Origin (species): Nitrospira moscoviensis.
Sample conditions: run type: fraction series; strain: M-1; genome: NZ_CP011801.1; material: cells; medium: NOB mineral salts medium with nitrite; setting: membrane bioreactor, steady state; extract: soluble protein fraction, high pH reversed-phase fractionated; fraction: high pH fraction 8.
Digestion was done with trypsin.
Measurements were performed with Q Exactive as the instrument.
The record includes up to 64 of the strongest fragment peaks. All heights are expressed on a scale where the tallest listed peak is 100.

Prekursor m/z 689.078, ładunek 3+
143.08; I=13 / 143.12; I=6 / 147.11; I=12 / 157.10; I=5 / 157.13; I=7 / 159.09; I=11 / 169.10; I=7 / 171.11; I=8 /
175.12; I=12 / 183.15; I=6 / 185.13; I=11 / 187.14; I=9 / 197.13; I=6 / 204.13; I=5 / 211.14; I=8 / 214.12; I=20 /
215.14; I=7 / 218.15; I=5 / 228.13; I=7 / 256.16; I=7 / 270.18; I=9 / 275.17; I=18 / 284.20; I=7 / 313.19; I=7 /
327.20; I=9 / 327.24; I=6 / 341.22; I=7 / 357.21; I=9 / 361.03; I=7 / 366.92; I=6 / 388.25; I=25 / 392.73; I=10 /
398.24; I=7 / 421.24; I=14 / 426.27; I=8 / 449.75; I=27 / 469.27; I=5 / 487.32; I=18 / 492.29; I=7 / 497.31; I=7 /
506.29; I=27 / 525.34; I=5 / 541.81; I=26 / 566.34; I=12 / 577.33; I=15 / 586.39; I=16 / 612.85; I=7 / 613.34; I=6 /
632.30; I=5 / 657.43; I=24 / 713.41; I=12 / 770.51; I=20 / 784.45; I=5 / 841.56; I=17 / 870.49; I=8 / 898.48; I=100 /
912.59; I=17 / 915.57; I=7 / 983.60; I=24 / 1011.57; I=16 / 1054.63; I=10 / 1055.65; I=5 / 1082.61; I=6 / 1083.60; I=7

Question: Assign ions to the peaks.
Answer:
147.11  y1
218.15  y2
275.17  y3
388.25  y4
487.32  y5
586.39  y6
657.43  y7
770.51  y8
841.56  y9
912.59  y10
566.34  b6
713.41  b7
357.21  b7 2+
784.45  b8
392.73  b8 2+
421.24  b9 2+
898.48  b10
449.75  b10 2+
1011.57  b11
506.29  b11 2+
1082.61  b12
541.81  b12 2+
577.33  b13 2+
612.85  b14 2+
870.49  a10
143.08  internal AA
143.12  internal GL-CO
157.13  internal LA-CO
169.10  internal PA
171.11  internal GL
185.13  internal LA
214.12  internal AAA
228.13  internal GGL
256.16  internal LAA
270.18  internal AVV
284.20  internal LAV
313.19  internal AGLA
327.20  internal LAAA
341.22  internal VLGA
1083.60  b12 M+1

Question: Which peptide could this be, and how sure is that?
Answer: RPAGLAFAGGLAAAALAVVLGAK
Assignment confidence: very high

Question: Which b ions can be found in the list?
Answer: b6, b7, b8, b9, b10, b11, b12, b13 and b14.

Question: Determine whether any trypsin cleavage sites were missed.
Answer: There are none.

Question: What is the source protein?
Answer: Uncharacterized protein (NITMOv2_1058, A0A0K2G9F8), residues 83 to 105.